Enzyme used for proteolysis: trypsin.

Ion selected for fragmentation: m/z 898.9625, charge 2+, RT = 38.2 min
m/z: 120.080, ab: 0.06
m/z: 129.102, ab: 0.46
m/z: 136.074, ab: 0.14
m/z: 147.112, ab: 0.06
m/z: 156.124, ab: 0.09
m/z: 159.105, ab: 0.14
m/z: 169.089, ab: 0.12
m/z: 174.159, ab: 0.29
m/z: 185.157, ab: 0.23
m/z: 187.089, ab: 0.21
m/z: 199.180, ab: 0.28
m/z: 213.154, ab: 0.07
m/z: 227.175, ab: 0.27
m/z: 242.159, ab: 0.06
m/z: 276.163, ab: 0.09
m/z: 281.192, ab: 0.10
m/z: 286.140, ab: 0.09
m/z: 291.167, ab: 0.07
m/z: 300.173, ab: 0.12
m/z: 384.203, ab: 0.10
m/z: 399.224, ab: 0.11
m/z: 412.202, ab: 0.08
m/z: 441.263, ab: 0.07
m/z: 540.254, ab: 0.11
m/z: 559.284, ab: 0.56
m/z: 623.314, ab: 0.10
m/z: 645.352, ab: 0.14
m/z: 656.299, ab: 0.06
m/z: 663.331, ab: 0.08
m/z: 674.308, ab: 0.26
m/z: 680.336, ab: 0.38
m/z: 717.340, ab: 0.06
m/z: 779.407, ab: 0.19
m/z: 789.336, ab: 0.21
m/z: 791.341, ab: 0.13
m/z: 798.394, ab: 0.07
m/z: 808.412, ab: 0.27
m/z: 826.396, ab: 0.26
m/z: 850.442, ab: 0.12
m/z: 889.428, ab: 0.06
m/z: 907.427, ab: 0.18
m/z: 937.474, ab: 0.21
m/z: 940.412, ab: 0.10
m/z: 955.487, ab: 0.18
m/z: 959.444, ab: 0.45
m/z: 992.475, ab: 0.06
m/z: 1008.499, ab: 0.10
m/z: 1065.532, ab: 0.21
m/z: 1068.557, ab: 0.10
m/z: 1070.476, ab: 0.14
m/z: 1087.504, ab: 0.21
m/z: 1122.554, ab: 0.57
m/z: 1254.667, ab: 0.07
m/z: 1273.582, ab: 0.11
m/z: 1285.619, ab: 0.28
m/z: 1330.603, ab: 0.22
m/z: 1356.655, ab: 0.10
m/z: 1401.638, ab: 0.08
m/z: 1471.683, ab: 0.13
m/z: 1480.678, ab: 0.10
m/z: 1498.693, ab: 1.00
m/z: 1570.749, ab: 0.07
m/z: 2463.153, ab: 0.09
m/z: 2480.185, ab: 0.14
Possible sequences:
- IIVDAYGGASAVGGGAFSGK [high]
Mods: none | Formula: C80H125N21O26 | Theoretical neutral mass: 1795.9105 Da | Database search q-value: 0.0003
Fragment ions: 1122.55 (y14+), 129.10 (y1-H2O+), 680.34 (y8+), 1285.62 (y15+), 199.18 (a2+), 227.18 (b2+), 1065.53 (y13+), 937.47 (y11+), 779.41 (y9+), 136.07 (immonium Y), 1471.68 (y17+), 850.44 (y10+), 399.22 (internal IVDA), 623.31 (y7+), 1356.66 (y16+), 286.14 (internal VDA), 1570.75 (y18+), 291.17 (y3+), 120.08 (immonium F), 147.11 (y1+)